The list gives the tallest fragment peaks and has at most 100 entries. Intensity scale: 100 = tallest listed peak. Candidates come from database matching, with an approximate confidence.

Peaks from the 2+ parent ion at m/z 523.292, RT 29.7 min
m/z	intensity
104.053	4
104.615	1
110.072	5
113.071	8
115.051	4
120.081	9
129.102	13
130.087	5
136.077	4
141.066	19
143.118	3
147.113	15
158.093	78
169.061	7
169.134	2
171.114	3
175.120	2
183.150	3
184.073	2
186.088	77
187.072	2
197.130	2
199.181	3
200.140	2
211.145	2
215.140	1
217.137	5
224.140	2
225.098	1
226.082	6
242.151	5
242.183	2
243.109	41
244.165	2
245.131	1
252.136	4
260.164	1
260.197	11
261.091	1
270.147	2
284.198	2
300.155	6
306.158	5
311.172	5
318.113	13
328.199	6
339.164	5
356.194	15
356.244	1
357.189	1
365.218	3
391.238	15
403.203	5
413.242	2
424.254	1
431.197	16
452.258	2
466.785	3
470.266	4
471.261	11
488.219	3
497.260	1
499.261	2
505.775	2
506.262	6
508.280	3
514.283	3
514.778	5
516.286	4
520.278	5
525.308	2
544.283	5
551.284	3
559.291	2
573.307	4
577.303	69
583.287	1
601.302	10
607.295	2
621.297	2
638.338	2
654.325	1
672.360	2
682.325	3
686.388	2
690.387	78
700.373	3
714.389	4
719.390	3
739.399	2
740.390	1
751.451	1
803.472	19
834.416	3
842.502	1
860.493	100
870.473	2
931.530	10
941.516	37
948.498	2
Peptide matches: {"NAGLIGEMIK": 0.99}
Formula: C45H80N12O14S | Monoisotopic mass: 1044.5638 Da | Intensity explained: 73% | Bond coverage: 9 of 9 | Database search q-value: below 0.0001 | Source protein: Chromosome partition protein Smc (smc1, Q6LXF4) | Residues: 1139-1148 | Protein's organism: Methanococcus maripaludis | Order not shown by the fragments: none
Peaks accounted for: 860.493 (y8), 158.093 (a2), 690.387 (y6), 186.088 (b2), 577.303 (y5), 243.109 (b3), 803.472 (y7), 431.197 (internal IGEM), 356.194 (b4), 391.238 (y3), 147.113 (y1), 318.113 (internal GEM), 129.102 (y1-H2O), 260.197 (y2), 931.530 (y9), 169.061 (b2-NH3), 328.199 (a4), 226.082 (b3-NH3), 300.155 (internal IGE), 339.164 (b4-NH3), 130.087 (y1-NH3), 217.137 (internal MI-CO), 242.151 (internal AGL), 514.778 (p-NH3++), 520.278 (y4), 104.053 (imm M), 143.118 (internal GL-CO), 514.283 (p-H2O++), 171.114 (internal GL), 284.198 (internal GLI), 559.291 (y5-H2O), 413.242 (internal LIGE), 187.072 (internal GE), 245.131 (internal MI), 225.098 (b3-H2O), 261.091 (internal EM)

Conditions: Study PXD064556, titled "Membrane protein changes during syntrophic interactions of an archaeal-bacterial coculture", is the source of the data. Species in the dataset: Nitratidesulfovibrio vulgaris str. Hildenborough and Methanococcus maripaludis S2. The sample: treatment: monoculture; material: whole cells; medium: CCMA medium, anaerobic, 37 °C; time: stationary phase. Protein cleavage by trypsin. Tandem mass spectra were obtained on Orbitrap Exploris 480 by means of HCD fragmentation.